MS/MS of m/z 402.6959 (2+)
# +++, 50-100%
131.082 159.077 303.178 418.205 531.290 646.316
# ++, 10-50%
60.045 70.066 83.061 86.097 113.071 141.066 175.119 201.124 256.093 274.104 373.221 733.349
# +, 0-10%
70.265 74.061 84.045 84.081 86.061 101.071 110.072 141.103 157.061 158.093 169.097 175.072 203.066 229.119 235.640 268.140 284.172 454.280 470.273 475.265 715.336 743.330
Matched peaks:
m/z 60.045: S immonium
m/z 86.097: L/I immonium
m/z 131.082: a2
m/z 141.066: b2-H2O
m/z 158.093: y1-NH3
m/z 159.077: b2
m/z 175.072: internal-SD-CO
m/z 175.119: y1
m/z 201.124: internal-DL-CO
m/z 203.066: internal-SD
m/z 229.119: internal-DL
m/z 256.093: b3-H2O
m/z 274.104: b3
m/z 303.178: y3
m/z 418.205: y4
m/z 531.290: y5
m/z 646.316: y6
m/z 715.336: y7-H2O
m/z 733.349: y7
Proposed sequence: ASDLDGAR
Chance of being right: 0.99
Other contenders: none
PTMs: none
Calculated monoisotopic mass: 803.3773 Da
Error: -0.1 ppm
Explained intensity: 81%
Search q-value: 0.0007
Source protein: Aspartate carbamoyltransferase (pyrB, A0A7H8U9L5)
Organism: Enterobacter cloacae
Observed mass: 803.377 Da
Stretches of unproven order: G6-A7

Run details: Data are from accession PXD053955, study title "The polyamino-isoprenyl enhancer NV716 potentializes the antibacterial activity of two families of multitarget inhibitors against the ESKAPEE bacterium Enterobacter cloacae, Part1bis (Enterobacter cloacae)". Source species: Enterobacter cloacae. Experimental condition: strain: ATCC 23355; material: cell lysate; extract: streptavidin enrichment of click-labelled proteins. Proteolysis was carried out with trypsin. MS/MS acquired on Q Exactive Plus. Processing: isotope clusters collapsed and converted to charge 1; other peaks left as measured.